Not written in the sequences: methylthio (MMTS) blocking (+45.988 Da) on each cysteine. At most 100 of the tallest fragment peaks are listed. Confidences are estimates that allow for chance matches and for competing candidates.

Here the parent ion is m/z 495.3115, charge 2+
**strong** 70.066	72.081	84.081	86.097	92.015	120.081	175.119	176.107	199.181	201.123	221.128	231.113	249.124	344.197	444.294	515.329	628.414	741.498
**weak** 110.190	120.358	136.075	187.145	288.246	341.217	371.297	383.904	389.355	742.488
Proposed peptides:
* FTILAGVIR (confident)
Mods: none
Theoretical neutral mass: 988.6070 Da
Matched intensity: 76%
Organism: Diaphorina citri
Ion assignments:
175.119 y1
444.294 y4
515.329 y5
628.414 y6
741.498 y7
249.124 b2
231.113 b2-H2O
344.197 b3-H2O
221.128 a2
341.217 LAGV internal
72.081 immonium V
86.097 immonium L/I
120.081 immonium F

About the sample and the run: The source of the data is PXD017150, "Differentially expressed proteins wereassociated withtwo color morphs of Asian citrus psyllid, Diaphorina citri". Sampled organism(s): Diaphorina citri. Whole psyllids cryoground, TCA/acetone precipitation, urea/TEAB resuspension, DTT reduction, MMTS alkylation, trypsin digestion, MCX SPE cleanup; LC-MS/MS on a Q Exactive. The peptides result from digestion with trypsin. MS used: Q Exactive.